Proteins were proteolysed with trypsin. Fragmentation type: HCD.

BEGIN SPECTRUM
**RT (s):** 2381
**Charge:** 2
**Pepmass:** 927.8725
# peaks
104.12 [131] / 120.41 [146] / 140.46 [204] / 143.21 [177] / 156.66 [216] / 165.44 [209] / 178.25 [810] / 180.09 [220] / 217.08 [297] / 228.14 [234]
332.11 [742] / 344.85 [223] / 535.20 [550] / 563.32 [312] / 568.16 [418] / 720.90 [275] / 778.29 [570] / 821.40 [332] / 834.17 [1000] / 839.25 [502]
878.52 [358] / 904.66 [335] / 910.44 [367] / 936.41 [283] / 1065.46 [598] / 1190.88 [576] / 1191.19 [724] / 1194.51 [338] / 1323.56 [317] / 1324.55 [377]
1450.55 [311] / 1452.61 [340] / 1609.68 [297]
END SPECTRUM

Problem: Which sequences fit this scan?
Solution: SEDAEEEEDEESSNKK
P(correct): 99%

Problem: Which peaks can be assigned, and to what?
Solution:
y5	563.32
y7	821.40
y8	936.41
y9	1065.46
y10	1194.51
y11	1323.56
y12	1452.61
b2	217.08
b3	332.11
y11 13C	1324.55

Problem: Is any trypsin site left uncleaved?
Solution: The count is 1, after K15.

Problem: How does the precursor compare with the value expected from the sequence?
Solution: The expected m/z is 927.8716, making the error +1.0 ppm.